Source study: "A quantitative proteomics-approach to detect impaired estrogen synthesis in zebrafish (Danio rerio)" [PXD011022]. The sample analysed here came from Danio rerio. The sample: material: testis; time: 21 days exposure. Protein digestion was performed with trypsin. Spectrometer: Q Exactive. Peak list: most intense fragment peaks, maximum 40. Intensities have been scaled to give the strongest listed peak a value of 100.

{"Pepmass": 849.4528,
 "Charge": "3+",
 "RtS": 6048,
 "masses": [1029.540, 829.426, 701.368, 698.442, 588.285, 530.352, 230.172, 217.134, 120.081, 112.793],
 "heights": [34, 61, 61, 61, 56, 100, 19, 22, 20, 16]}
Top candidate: (tmt)-NEDIQLSPFMAEIMPAPGK(tmt)
ID confidence: very likely
Close rivals: none in contention
Mods: a TMT 6/10/11-plex tag on the N-terminus and a TMT 6/10/11-plex tag on K19; Elemental formula: C108[13C]8H186N24[15N]2O33S2; Calculated mass: 2545.3326 Da; Precursor mass error: +1.6 ppm; Bond coverage: 6 of 18; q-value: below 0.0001; Order not shown by the fragments: N1-D3, L6-S7, P8-M14, P15-A16, P17-K19
Fragment annotation:
- y(3), 530.352
- y(5), 698.442
- b(3), 588.285
- b(4), 701.368
- b(5), 829.426
- b(7), 1029.540
- immonium F, 120.081
- cleaved tag, 230.172